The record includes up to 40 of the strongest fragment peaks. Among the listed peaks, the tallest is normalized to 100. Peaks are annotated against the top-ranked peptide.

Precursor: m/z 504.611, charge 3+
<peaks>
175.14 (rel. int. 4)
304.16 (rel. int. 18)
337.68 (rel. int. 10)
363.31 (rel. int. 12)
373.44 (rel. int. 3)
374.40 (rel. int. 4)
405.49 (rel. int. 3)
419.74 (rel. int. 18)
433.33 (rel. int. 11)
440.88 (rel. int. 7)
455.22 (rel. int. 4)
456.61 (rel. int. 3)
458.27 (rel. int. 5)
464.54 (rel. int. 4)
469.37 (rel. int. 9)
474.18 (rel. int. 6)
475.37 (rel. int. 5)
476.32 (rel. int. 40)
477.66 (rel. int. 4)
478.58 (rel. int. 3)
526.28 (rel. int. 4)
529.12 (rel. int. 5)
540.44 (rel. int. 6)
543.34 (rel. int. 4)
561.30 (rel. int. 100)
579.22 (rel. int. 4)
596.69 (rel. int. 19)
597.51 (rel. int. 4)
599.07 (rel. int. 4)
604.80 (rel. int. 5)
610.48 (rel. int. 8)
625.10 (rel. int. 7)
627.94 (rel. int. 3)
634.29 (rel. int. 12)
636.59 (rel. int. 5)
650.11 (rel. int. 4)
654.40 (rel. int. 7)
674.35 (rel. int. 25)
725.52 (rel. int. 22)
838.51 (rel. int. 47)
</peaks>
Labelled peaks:
175.14 → y1+
304.16 → y2+
337.68 → y6++
363.31 → b8++
419.74 → b9++
433.33 → y3+
455.22 → b5+
476.32 → b10++
526.28 → b6+
540.44 → b12++
543.34 → y5-H2O+
561.30 → y5+
650.11 → y12++
654.40 → b7+
674.35 → y6+
725.52 → b8+
838.51 → b9+
Putative peptide: AAAQIAQALLGAEER (99%)
Mods: none
Calculated monoisotopic mass: 1510.8104 Da
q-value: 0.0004
Residues the ladder does not order: Q4-I5, G11-A12

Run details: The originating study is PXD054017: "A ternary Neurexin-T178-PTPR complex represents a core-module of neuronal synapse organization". The study covers Mus musculus and Rattus norvegicus. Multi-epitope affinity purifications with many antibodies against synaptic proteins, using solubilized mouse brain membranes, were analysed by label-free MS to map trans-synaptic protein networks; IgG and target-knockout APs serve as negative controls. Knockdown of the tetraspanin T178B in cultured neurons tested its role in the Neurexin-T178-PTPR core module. Conditions of this sample: material: brain membrane fraction; treatment: affinity purification with anti-TAFA1; method: Orbitrap Elite, CID top10. Protein cleavage by trypsin. Peptide fragmentation: CID. Fragment masses are of low resolution, good to about 0.5 m/z.